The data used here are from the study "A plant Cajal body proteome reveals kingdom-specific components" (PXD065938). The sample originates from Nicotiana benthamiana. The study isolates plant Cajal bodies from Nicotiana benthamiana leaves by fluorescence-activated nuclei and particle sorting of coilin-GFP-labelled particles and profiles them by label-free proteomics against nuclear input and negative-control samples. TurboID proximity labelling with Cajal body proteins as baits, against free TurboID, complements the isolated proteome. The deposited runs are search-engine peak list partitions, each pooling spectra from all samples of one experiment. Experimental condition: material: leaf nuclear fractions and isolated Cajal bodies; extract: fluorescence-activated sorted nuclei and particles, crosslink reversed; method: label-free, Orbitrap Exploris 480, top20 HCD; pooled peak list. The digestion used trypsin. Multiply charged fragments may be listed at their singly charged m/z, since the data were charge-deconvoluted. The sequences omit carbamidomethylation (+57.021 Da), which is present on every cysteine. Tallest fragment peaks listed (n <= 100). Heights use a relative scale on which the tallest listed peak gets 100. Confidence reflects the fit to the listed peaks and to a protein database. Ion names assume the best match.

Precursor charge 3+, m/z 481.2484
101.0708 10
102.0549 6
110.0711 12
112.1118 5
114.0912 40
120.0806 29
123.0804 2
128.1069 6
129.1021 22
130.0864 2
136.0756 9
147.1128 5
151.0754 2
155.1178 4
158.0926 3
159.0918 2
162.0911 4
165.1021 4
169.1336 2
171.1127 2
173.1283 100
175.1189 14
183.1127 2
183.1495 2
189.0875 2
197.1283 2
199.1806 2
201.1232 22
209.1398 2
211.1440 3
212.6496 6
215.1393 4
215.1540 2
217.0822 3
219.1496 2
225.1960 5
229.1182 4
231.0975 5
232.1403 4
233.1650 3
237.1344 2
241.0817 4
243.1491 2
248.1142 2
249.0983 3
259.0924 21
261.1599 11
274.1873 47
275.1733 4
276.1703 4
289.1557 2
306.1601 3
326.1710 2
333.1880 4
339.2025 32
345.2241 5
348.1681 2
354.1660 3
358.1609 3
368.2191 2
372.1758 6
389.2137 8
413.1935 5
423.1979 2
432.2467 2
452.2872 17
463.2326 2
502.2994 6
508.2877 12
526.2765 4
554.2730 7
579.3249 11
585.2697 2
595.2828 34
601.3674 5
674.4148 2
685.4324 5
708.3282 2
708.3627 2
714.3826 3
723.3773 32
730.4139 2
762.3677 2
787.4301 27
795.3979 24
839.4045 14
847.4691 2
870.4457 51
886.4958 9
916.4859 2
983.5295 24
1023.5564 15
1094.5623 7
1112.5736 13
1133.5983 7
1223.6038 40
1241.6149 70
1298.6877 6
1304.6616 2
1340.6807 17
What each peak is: 175.1189 y1 +R, 333.1880 y3 +SA, 595.2828 y5 +DF, 723.3773 y6 +K, 870.4457 y7 +F, 983.5295 y8 +I, 1112.5736 y9 +E, 1241.6149 y10 +E, 1340.6807 y11 +V, 201.1232 b2 +TV, 158.0926 y1-NH3, 463.2326 y4-NH3, 1094.5623 y9-H2O, 1223.6038 y10-H2O, 183.1127 b2-H2O, 173.1283 a2, 229.1182 internal-VE, 231.0975 internal-EE-CO, 233.1650 internal-IF-CO, 241.0817 internal-EE-H2O, 259.0924 internal-EE, 261.1599 internal-IF, 276.1703 internal-FK, 354.1660 internal-EEI-H2O, 358.1609 internal-VEE, 372.1758 internal-EEI, 102.0549 immonium E, 120.0806 immonium F
Shortlist:
1. TVEEIFKDFSAR (0.99)
Share of listed intensity explained: 53%
Backbone bonds with an ion: 9 of 11